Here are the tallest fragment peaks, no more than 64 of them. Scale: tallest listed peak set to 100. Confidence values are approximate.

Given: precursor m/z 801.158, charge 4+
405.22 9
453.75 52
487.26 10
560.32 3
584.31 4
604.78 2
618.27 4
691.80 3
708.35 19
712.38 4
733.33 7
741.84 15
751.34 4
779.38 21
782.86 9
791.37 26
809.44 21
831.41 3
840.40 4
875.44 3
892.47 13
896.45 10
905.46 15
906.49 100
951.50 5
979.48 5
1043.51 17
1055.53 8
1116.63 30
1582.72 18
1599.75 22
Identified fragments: {"b3": 405.22, "y7++": 453.75, "PIFE internal": 487.26, "y4": 584.31, "b10-NH3++": 618.27, "b11-NH3++": 691.80, "y5": 712.38, "b12-H2O++": 741.84, "b13-H2O++": 791.37, "y6": 809.44, "b14-NH3++": 840.40, "b15-H2O++": 896.45, "b15++": 905.46, "y7": 906.49, "b17++": 1043.51, "y9": 1116.63, "b13-NH3": 1582.72, "b13": 1599.75}
Putative peptide: QYIDEDHTLHFTVPIFEPLPPQYFVR (probable)
Mods: none; Calculated monoisotopic mass: 3200.5971 Da; Matched intensity: 78%; Bonds covered: 8 of 25; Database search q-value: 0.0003; Neutral mass: 3200.603 Da
Probable second peptide in the scan: QYNLDNM[Oxidation]MDGFYIAPAFMDK (3+, m/z 800.69): y6 708.35, y7 779.38, y8 892.47, y9 1055.53

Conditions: organism=Arabidopsis thaliana. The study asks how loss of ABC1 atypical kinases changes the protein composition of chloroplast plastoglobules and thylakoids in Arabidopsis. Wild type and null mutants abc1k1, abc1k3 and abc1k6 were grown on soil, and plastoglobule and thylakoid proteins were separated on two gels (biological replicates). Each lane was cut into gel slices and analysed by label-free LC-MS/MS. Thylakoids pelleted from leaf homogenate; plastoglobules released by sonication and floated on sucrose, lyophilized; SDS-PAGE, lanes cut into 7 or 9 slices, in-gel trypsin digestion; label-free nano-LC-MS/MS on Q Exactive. Experimental condition: strain: Col-0; time: 2.5 weeks growth; medium: soil, 16 hour photoperiod. Proteolytic enzyme: trypsin. For these measurements the instrument was Q Exactive.